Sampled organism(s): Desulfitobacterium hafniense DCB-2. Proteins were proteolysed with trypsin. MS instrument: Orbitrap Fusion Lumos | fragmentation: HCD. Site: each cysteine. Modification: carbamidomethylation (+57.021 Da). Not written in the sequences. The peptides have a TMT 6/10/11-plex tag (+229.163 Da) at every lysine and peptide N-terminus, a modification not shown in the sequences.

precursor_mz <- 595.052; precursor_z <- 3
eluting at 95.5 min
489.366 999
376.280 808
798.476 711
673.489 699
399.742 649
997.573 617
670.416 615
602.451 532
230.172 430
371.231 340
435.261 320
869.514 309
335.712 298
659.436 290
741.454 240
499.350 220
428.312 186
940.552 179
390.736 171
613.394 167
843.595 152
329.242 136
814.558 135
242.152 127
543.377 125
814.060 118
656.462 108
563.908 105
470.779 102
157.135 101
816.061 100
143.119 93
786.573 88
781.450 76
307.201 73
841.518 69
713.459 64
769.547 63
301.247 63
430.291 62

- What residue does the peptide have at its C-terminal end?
  Lysine, written K.

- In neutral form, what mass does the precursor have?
  From (m/z − 1.00728) × 3 we get 1782.134 Da.

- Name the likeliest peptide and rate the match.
  1) VVANGAGAAGIAIIK	99%

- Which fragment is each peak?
  230.172 is cleaved tag, 242.152 is internal-AGI, 301.247 is a1, 329.242 is b1, 376.280 is y1, 428.312 is b2, 489.366 is y2, 499.350 is b3, 602.451 is y3, 613.394 is b4, 656.462 is y4-NH3, 670.416 is b5, 673.489 is y4, 713.459 is a6, 741.454 is b6, 769.547 is y5-NH3, 781.450 is b7-NH3, 786.573 is y5, 798.476 is b7, 841.518 is a8, 843.595 is y6, 869.514 is b8, 940.552 is b9, 997.573 is b10

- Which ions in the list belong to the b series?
  b1, b2, b3, b4, b5, b6, b7, b8, b9 and b10.

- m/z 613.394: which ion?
  You are looking at b4 at m/z 613.394, which corresponds to the first 4 residues (VVAN), charge 1+.

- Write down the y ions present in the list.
  y1, y2, y3, y4, y5 and y6.

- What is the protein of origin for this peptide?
  Malate dehydrogenase (Oxaloacetate-decarboxylating) (NADP(+)) (Dhaf_3085, B8G047), residues 193 to 207.